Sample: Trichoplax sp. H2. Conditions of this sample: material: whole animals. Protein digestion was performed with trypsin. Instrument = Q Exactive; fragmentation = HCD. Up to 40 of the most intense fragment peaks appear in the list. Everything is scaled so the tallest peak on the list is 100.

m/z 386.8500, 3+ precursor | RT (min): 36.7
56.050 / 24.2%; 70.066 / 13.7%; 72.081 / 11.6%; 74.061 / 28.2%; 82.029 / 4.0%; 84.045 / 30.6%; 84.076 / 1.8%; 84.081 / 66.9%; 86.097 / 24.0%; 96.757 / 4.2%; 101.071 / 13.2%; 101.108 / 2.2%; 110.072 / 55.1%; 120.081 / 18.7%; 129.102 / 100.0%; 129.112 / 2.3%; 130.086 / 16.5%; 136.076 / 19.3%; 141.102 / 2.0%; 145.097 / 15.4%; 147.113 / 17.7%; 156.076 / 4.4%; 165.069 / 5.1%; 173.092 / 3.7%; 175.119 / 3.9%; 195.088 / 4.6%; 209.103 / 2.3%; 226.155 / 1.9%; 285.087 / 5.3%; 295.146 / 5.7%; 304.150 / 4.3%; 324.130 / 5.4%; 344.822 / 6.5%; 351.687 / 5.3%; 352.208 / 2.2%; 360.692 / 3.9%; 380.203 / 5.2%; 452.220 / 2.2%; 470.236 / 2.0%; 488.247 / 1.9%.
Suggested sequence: M(ox)QYLHDAHK - good
PTMs: oxidation on M1
Chemical formula: C50H75N15O15S
Calculated mass: 1157.5288 Da
Observed mass: 1157.528 Da
Order not shown by the fragments: M1-Y3, D6-H8
Fragment matches: y1 2+ 74.061; imm(Q-NH3) 84.045; imm(K-NH3) 84.081; imm(L/I) 86.097; imm(Q) 101.071; imm(K) 101.108; imm(H) 110.072; y1-H2O 129.102; y1-NH3 130.086; imm(Y) 136.076; y1 147.113; y5-H2O 2+ 295.146; y5 2+ 304.150; internal-HDA 324.130; y6-H2O 2+ 351.687; y6 2+ 360.692; y4-H2O 452.220; y4 470.236; b4-CH4SO 488.247